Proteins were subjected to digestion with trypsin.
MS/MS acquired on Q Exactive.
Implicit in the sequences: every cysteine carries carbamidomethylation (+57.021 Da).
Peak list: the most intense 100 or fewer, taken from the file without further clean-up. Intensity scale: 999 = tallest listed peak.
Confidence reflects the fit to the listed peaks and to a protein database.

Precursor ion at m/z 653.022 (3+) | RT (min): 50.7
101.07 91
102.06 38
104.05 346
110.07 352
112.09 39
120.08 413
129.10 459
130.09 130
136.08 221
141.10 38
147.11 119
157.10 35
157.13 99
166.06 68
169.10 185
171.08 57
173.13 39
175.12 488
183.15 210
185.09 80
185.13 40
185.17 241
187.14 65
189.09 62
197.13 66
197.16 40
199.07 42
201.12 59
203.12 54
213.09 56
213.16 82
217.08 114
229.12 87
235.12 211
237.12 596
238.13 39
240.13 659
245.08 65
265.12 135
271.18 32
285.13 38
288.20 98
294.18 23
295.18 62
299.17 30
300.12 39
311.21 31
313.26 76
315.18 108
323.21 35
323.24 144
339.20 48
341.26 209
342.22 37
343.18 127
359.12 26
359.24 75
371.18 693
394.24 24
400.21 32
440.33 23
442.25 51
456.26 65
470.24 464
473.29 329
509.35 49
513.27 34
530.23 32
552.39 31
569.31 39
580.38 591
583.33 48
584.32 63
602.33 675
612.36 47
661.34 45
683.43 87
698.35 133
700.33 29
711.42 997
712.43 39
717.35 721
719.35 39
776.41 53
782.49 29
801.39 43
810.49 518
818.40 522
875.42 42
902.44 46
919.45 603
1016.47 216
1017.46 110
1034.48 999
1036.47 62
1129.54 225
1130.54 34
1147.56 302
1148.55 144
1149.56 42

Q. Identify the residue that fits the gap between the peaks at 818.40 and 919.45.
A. Between the peaks lies a gap of 101.05, matching threonine (T), for which the residue mass is 101.05.

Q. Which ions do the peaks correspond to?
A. y1+ +R at 175.12; y2+ +L at 288.20; y3+ +A at 359.24; y4+ +N at 473.29; y5+ +E at 602.33; y6+ +D at 717.35; y7+ +T at 818.40; y8+ +T at 919.45; y9+ +D at 1034.48; y10+ +I at 1147.56; b3+ +KIV at 341.26; b5+ +PA at 509.35; b6+ +A at 580.38; b7+ +M at 711.42; b8+ +V at 810.49; y2-NH3+ at 271.18; y3-NH3+ at 342.22; y4-NH3+ at 456.26; y5-H2O+ at 584.32; y6-NH3+ at 700.33; y9-H2O+ at 1016.47; b3-H2O+ at 323.24; a3+ at 313.26; a6+ at 552.39; a7+ at 683.43; a8+ at 782.49; internal PA-CO at 141.10; internal AL-CO at 157.13; internal PA at 169.10; internal AL at 185.13; internal IV-CO at 185.17; internal DT-CO at 189.09; internal VP at 197.13; internal DT-H2O at 199.07; internal ID-CO at 201.12; internal IV at 213.16; internal DT at 217.08; internal ID at 229.12; internal PAA at 240.13; internal DE at 245.08; internal NAL at 299.17; internal VPAA at 339.20; internal DEN at 359.12; internal PAAM at 371.18; internal PAAMV at 470.24; internal PAAMVI at 583.33; imm. E at 102.06; imm. M at 104.05; imm. R-NH3 at 112.09; b7+ 13C at 712.43

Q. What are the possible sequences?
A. KIVPAAMVIDTTDENALR (confidence 0.99)

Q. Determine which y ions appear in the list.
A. y1, y2, y3, y4, y5, y6, y7, y8, y9 and y10.

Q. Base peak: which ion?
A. The identity of the m/z 1034.48 peak is y9+: the last 9 residues (DTTDENALR), charge 1+.

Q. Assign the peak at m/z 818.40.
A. The ion at m/z 818.40 is y7+, corresponding to the last 7 residues (TDENALR), charge 1+.